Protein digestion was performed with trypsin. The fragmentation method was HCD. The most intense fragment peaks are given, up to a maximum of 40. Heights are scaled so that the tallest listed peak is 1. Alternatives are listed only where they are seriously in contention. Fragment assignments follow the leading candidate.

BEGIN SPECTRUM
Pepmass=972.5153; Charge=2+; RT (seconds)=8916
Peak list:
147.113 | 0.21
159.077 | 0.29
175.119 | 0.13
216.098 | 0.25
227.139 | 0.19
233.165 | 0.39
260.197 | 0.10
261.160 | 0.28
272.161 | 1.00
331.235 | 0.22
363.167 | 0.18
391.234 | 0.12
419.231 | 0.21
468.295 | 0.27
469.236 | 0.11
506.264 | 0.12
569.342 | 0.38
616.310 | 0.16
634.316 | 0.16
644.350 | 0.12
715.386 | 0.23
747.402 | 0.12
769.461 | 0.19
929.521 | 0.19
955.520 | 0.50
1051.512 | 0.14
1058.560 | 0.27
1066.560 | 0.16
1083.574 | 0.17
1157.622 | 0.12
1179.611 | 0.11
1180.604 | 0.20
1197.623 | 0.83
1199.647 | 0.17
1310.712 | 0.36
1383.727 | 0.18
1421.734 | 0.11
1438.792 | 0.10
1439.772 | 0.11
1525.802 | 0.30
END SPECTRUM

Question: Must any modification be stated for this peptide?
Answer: No modification to report.

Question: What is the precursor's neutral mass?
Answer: First m/z − 1.00728, then × 2: 1943.016 Da.

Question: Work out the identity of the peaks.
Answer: y1 +K at 147.113 | y2 +L at 260.197 | y3 +A at 331.235 | y4 +H at 468.295 | y5 +T at 569.342 | y7 +SI at 769.461 | y9 +GE at 955.520 | y10 +Q at 1083.574 | y11 +N at 1197.623 | y12 +I at 1310.712 | b5 at 506.264 | b6 +Q at 634.316 | b7 +I at 747.402 | y10-NH3 at 1066.560 | y11-H2O at 1179.611 | y11-NH3 at 1180.604 | y13-NH3 at 1421.734 | b6-H2O at 616.310 | internal LF-CO at 233.165 | internal LF at 261.160 | internal SLFA at 419.231

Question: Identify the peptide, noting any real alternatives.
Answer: SSLFAQINQGESITHALK (very high)

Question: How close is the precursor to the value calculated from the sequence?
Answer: Error +2.5 ppm vs. calculated m/z 972.5129.

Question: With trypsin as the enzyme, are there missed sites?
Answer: Missed sites: 0.

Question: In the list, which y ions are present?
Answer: y1, y2, y3, y4, y5, y7, y9, y10, y11 and y12.

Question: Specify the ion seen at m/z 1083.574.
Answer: For m/z 1083.574, the assignment is y10: the last 10 residues (QGESITHALK), charge 1+.